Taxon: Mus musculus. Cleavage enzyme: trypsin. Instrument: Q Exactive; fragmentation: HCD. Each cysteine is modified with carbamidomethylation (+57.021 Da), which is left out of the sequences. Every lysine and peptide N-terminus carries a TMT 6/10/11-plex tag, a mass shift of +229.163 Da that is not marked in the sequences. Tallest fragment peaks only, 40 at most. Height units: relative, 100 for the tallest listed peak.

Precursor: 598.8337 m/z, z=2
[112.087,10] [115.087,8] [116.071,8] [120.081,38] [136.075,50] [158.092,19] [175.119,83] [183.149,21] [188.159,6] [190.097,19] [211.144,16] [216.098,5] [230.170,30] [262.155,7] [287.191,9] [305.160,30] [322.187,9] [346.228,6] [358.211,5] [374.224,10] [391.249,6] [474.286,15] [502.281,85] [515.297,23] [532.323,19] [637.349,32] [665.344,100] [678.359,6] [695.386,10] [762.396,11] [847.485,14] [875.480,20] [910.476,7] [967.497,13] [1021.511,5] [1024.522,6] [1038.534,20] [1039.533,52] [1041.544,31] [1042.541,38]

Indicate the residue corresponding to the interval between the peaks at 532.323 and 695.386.
Delta = 163.063; match: tyrosine (Y) (residue mass 163.063).

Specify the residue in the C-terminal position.
R = arginine.

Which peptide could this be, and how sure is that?
GSQYPIFR
Assignment confidence: confident

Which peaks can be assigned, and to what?
imm R-NH3 at 112.087 | imm F at 120.081 | imm Y at 136.075 | y1-NH3 at 158.092 | y1 at 175.119 | int. PI-CO at 183.149 | int. PI at 211.144 | int. SQ at 216.098 | whole tag at 230.170 | b1 at 287.191 | y2-NH3 at 305.160 | y2 at 322.187 | a2 at 346.228 | int. PIF at 358.211 | b2 at 374.224 | a3 at 474.286 | b3 at 502.281 | y4-NH3 at 515.297 | y4 at 532.323 | a4 at 637.349 | b4 at 665.344 | y5-NH3 at 678.359 | y5 at 695.386 | b5 at 762.396 | a6 at 847.485 | b6 at 875.480 | y7 at 910.476

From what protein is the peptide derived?
Thrombospondin type-1 domain-containing protein 4 (Thsd4, Q3UTY6), residues 636 to 643.

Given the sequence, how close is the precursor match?
We calculate m/z 598.8349, so the error is -2.0 ppm.

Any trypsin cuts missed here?
There are none.